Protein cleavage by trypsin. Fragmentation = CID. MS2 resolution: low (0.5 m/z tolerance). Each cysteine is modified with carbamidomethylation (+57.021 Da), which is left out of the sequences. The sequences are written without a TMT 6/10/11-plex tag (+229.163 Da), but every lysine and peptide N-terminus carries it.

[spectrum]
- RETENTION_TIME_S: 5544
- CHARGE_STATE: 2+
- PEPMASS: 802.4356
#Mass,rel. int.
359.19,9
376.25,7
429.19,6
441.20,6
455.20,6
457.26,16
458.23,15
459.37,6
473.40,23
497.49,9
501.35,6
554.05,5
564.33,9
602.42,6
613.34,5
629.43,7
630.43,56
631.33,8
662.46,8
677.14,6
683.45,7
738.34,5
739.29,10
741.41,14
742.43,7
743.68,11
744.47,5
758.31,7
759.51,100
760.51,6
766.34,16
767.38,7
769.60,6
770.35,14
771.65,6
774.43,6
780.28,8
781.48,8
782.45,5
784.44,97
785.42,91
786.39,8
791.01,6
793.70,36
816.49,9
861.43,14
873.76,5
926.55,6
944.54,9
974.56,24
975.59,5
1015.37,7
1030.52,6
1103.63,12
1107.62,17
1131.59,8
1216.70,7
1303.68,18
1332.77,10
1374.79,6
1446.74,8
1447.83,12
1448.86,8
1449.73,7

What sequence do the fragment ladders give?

The precursor m/z of 802.4356 at charge 2+ translates to a neutral mass of 1602.857 Da.

y-ion series, C-terminus onward, starting at 19.018 (water plus a proton):
y 497.49: +478.47 = a gap of unknown composition
y 774.43: +276.94 = perhaps N + Y (order unknown)
y 861.43: +87.00 = S
y 974.56: +113.13 = L/I
y 1103.63: +129.07 = E
y 1216.70: +113.07 = L/I
y 1303.68: +86.98 = S
Mass difference, last y ion to MH+: 300.18 = A with the terminal +229.16

From a start of one proton (1.007), the b ions read from the N-terminal end:
b 501.35: +500.34 = perhaps D + R, after taking off the terminal +229.16 (order unknown)
b 630.43: +129.08 = E
b 743.68: +113.25 = L/I
b 944.54: +200.86 = perhaps N + S (order unknown)
b 1107.62: +163.08 = Y
b 1332.77: +225.15 = perhaps P + Q (order unknown)
What is left from the last b ion to MH+ less water: 253.08 = perhaps P + R (order unknown)

Between the cleavages of b 944.54 and y 774.43, by the precursor mass: 114.10 = N

These singly charged ions give only part of the sequence: ASLELSNY{225.15}{253.08}. L stands for leucine or isoleucine, which have the same mass.

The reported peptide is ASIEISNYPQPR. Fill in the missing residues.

PQ weighs 225.111, for the gap of 225.15.
PR weighs 253.154, for the gap of 253.08.
The peptide's calculated mass is 1602.857 Da.

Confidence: 99%
Ions assigned: {"497.49": "y4+", "774.43": "y6+", "861.43": "y7+", "974.56": "y8+", "1103.63": "y9+", "1216.70": "y10+", "1303.68": "y11+", "501.35": "b3+", "630.43": "b4+", "743.68": "b5+", "944.54": "b7+", "1107.62": "b8+", "1332.77": "b10+", "926.55": "b7-H2O+", "473.40": "a3+", "602.42": "a4+", "793.70": "prec-H2O++", "631.33": "b4+ isotope", "975.59": "y8+ isotope"}